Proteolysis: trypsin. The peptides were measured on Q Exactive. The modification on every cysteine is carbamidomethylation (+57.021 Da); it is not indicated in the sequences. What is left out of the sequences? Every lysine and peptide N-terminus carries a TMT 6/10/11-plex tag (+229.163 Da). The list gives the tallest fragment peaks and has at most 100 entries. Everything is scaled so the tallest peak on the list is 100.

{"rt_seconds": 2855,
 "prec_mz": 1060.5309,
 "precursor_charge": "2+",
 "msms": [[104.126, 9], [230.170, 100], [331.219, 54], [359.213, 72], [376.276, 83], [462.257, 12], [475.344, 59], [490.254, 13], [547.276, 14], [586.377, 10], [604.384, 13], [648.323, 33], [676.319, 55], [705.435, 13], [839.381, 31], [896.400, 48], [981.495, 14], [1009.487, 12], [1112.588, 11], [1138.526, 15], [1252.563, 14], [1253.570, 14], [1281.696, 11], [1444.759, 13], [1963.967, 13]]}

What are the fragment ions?
tag ion	230.170
a(1)	331.219
b(1)	359.213
y(1)	376.276
a(2)	462.257
y(2)	475.344
b(2)	490.254
b(3)	547.276
y(3)-H2O	586.377
y(3)	604.384
a(4)	648.323
b(4)	676.319
y(4)	705.435
b(5)	839.381
b(6)	896.400
a(7)	981.495
b(7)	1009.487
b(8)	1138.526
b(9)	1252.563
b(9) isotope	1253.570
y(9)	1281.696
y(10)	1444.759

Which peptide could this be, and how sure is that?
EMGEYGLENYTEVK
P(correct): 99%

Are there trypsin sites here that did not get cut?
No missed sites.

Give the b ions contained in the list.
b1, b2, b3, b4, b5, b6, b7, b8 and b9.

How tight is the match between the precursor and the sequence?
Compared with the calculated m/z (1060.5347), the error amounts to -3.6 ppm.

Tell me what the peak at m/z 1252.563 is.
At m/z 1252.563 the ion is b(9), which denotes the first 9 residues (EMGEYGLEN), charge 1+.